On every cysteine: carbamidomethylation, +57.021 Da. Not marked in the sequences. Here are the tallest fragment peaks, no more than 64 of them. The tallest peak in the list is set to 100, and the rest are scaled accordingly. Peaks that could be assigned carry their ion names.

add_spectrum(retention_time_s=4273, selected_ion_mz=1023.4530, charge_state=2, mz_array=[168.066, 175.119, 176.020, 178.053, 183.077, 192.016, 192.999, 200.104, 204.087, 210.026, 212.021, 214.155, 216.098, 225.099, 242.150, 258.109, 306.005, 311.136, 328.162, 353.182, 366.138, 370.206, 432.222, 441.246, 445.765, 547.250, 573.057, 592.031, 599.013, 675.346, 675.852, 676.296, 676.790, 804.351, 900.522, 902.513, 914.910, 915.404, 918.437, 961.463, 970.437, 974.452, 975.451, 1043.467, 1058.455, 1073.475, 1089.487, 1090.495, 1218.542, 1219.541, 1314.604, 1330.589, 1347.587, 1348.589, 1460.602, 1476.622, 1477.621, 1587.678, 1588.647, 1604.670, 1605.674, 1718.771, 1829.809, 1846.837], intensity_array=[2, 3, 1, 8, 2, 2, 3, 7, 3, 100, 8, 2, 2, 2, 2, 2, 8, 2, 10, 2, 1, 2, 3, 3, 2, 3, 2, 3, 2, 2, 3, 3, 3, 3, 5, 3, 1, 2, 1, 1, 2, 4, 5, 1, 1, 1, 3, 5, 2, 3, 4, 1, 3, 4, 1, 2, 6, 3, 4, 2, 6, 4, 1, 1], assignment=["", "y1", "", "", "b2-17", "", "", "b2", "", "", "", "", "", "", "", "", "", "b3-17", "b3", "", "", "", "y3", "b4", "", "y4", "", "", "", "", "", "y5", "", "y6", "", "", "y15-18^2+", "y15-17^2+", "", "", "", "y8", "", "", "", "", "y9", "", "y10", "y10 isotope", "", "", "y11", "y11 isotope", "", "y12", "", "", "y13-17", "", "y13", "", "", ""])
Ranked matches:
1. AQQLQ[+0.9840]EEEDGLQEDQER - 55%
2. AQQLQEEEDGLQEDQER at M+1 - 40%
Deamidation and a 13C precursor both add about 1 Da.
Source protein: Trichohyalin (TCHH, Q07283)
Position in protein: 846-862
Precursor neutral mass: 2044.891 Da

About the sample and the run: Organism of origin: Homo sapiens. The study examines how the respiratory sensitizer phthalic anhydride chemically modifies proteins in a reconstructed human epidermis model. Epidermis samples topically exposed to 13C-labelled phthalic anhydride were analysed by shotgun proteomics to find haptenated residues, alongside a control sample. Recorded for this sample: material: reconstructed human epidermis. Protease for the digest: trypsin. Spectrometer: Q Exactive HF.